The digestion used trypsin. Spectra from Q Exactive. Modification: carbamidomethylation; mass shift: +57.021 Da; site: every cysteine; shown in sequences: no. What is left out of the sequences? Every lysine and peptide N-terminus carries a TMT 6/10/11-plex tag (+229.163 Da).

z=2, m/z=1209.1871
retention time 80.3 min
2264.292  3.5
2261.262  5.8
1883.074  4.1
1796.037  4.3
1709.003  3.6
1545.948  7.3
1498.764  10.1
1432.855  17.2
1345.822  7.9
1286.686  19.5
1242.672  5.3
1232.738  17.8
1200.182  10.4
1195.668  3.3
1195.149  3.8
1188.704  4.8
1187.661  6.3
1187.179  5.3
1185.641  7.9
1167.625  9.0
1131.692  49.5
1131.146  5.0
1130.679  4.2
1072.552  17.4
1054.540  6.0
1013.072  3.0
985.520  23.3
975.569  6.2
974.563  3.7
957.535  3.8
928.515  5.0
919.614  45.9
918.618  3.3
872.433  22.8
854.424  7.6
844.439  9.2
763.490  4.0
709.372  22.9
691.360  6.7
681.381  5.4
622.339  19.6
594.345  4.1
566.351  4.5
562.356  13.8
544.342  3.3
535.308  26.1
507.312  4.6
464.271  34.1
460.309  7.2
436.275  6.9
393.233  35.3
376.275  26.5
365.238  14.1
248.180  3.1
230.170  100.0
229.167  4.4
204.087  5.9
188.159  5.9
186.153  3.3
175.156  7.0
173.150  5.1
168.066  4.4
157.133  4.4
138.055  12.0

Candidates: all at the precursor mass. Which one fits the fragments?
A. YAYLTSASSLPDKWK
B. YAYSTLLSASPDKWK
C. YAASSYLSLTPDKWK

Answer: C, YAASSYLSLTPDKWK. Matching the b and y ions to the spectrum gives 10 for A, 10 for B and 24 for C.

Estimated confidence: 99%
Peak labels: 376.275 y1, 562.356 y2, 919.614 y3, 1131.692 y5, 1232.738 y6, 1345.822 y7, 1432.855 y8, 1545.948 y9, 1709.003 y10, 1796.037 y11, 1883.074 y12, 1013.072 y14++, 393.233 b1, 464.271 b2, 535.308 b3, 622.339 b4, 709.372 b5, 872.433 b6, 985.520 b7, 1072.552 b8, 1185.641 b9, 1286.686 b10, 1498.764 b12, 928.515 b13++, 544.342 y2-H2O, 691.360 b5-H2O, 854.424 b6-H2O, 1054.540 b8-H2O, 1167.625 b9-H2O, 365.238 a1, 436.275 a2, 507.312 a3, 594.345 a4, 681.381 a5, 844.439 a6, 1200.182 precursor-H2O++, 230.170 tag ion